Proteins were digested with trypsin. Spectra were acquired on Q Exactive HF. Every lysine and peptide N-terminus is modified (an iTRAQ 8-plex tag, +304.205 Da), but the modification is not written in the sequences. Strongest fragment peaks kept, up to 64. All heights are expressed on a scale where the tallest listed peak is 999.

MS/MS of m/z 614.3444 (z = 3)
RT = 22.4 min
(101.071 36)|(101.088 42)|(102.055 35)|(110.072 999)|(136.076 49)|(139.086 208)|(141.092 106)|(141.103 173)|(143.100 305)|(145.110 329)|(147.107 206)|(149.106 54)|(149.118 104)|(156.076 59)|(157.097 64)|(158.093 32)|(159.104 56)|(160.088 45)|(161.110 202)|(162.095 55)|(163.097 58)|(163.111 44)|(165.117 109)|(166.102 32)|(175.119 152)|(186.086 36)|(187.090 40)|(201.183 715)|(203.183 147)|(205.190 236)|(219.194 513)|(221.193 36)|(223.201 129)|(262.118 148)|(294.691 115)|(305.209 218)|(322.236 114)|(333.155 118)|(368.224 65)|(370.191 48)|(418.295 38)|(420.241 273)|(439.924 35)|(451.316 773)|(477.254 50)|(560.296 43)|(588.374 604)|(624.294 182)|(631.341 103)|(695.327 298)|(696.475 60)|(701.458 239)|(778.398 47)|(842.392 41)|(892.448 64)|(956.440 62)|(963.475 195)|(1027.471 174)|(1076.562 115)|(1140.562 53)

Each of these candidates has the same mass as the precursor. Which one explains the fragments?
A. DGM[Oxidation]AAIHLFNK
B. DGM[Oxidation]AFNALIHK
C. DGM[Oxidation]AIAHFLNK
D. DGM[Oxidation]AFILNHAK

DGM[Oxidation]AFNALIHK, option B. For the b and y ions, the match counts are 5 for A, 12 for B, 5 for C and 6 for D.

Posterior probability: 99%
Explained peaks: 110.072: H immonium; 294.691: y2++; 305.209: whole tag; 333.155: internal AFN; 420.241: b1; 451.316: y1; 477.254: b2; 560.296: b3-CH4SO; 588.374: y2; 624.294: b3; 695.327: b4; 701.458: y3; 778.398: b5-CH4SO; 842.392: b5; 892.448: b6-CH4SO; 956.440: b6; 963.475: b7-CH4SO; 1027.471: b7; 1076.562: b8-CH4SO; 1140.562: b8